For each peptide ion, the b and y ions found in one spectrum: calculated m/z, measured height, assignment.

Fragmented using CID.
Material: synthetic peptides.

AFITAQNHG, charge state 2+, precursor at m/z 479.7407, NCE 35
213.10 4% = y2
219.11 42% = b2
327.14 6% = y3
332.20 22% = b3
370.69 47% = y7++
433.24 20% = b4
442.22 7% = b8++
444.22 8% = y8++
455.20 23% = y4
504.28 9% = b5
526.24 34% = y5
627.28 100% = y6
632.34 4% = b6
740.37 64% = y7

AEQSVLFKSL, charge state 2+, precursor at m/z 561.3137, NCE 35
201.09 11% = b2
219.13 40% = y2
329.15 14% = b3
347.23 45% = y3
353.73 2% = y6++
416.18 7% = b4
452.25 24% = b8++
461.27 30% = y8++
494.30 52% = y4
495.77 42% = b9++
515.25 37% = b5
525.80 2% = y9++
607.38 100% = y5
628.33 28% = b6
706.45 11% = y6
775.40 50% = b7
793.48 26% = y7
903.49 47% = b8
921.54 13% = y8
990.53 25% = b9

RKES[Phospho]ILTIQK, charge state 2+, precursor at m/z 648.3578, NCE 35
275.17 46% = y2
285.20 45% = b2
301.70 2% = y5++
347.67 8% = b5++
358.24 8% = y6++
388.26 100% = y3
404.21 15% = b6++
414.25 34% = b3
454.73 10% = b7++
489.30 92% = y4
506.26 8% = y8++
511.28 12% = b8++
570.31 12% = y9++
575.30 71% = b9++
581.24 53% = b4
602.39 83% = y5
694.33 14% = b5
715.47 51% = y6
807.41 75% = b6
882.47 46% = y7
908.46 55% = b7
1011.51 16% = y8
1021.54 84% = b8
1139.61 5% = y9
1149.60 43% = b9

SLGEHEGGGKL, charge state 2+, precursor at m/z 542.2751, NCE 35
201.12 8% = b2
258.14 4% = b3
317.22 1% = y3
327.15 6% = b6++
355.66 6% = b7++
374.24 2% = y4
384.17 13% = b8++
387.19 2% = b4
412.68 9% = b9++
413.71 6% = y8++
431.26 3% = y5
442.22 100% = y9++
476.73 19% = b10++
498.76 10% = y10++
524.25 80% = b5
560.30 3% = y6
653.29 4% = b6
697.36 3% = y7
710.31 6% = b7
767.33 13% = b8
824.35 5% = b9
883.43 28% = y9
952.45 4% = b10